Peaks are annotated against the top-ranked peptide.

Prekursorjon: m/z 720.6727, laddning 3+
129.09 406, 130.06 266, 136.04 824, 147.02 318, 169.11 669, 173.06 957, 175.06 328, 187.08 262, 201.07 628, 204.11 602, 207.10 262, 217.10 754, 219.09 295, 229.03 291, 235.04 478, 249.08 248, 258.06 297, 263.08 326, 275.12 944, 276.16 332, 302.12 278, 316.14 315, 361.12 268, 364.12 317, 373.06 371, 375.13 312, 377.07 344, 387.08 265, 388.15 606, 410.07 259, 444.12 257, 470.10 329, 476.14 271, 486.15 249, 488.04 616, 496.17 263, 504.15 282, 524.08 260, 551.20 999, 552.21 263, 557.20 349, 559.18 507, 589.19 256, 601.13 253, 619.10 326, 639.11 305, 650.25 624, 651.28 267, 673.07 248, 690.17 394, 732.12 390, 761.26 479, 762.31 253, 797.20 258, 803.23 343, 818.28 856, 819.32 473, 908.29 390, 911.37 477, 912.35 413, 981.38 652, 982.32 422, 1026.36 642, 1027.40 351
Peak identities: {"147.02": "y1 +K", "639.11": "y5", "1026.36": "y9", "557.20": "y10^2 +S", "217.10": "b2 +ES", "258.06": "b5^2 +KLG", "302.12": "b6^2 +S", "524.08": "b10^2", "761.26": "b15^2", "818.28": "b16^2 +I", "129.09": "y1-H2O", "173.06": "b3^2 or y3^2", "1027.40": "y9 iso1"}
Candidate sequences: {"ESKLGSTC(+57.02)LASGWGSIT(+79.97)PTK": "55%", "ESKLGSTC(+57.02)LASGWGS(+79.97)ITPTK": "20%", "ESKLGSTC(+57.02)LASGWGSITPT(+79.97)K": "10%", "ESKLGSTC(+57.02)LAS(+79.97)GWGSITPTK": "5%"}
Organism: Mus musculus | Measured neutral mass: 2158.996 Da

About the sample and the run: Biological source: Mus musculus. Tandem mass spectra were obtained on Orbitrap Fusion Lumos. Fragments were measured at unit resolution, so match them within 0.5 m/z.